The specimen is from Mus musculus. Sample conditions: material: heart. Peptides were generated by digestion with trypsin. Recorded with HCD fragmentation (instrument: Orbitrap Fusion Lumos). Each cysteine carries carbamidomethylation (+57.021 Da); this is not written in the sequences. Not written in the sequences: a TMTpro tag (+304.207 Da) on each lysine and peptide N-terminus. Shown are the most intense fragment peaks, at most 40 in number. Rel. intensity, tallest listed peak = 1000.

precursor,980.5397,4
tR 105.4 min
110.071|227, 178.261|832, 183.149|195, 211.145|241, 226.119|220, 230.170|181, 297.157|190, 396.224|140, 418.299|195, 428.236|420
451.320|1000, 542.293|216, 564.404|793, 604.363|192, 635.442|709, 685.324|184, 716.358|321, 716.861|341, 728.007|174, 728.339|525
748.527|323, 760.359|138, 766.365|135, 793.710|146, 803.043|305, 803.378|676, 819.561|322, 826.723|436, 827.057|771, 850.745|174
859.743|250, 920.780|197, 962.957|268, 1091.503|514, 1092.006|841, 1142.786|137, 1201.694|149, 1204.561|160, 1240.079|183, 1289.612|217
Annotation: 451.32 [y1]; 564.40 [y2]; 635.44 [y3]; 748.53 [y4]; 819.56 [y5]; 1142.79 [y8]; 418.30 [b1]; 716.36 [b9 2+]; 962.96 [b14 2+]; 1091.50 [b16 2+]; 728.01 [b16 3+]; 760.36 [b17 3+]; 803.04 [b18 3+]; 826.72 [b19 3+]; 859.74 [b20 3+]; 183.15 [int PL-CO]; 211.15 [int PL]; 226.12 [int PQ]; 297.16 [int PQA]; 396.22 [int PQAV]; 110.07 [H immonium]; 716.86 [b9 2+ isotope]; 803.38 [b18 3+ isotope]; 827.06 [b19 3+ isotope]; 1092.01 [b16 2+ isotope]
Suggested sequence: LYAESYERDPSGHDQEPQAVLSPLIAIALK
P(correct): 90%
Modifications: only the fixed ones; Theoretical neutral mass: 3918.1024 Da; Intensity explained: 71%; Bonds covered: 14 of 29; Source protein: Phosphoglucomutase-like protein 5 (Pgm5, Q8BZF8); Observed mass: 3918.130 Da; Residues the ladder does not order: Y2-D9, P10-D14, Q15-E16, L21-S22, P23-I25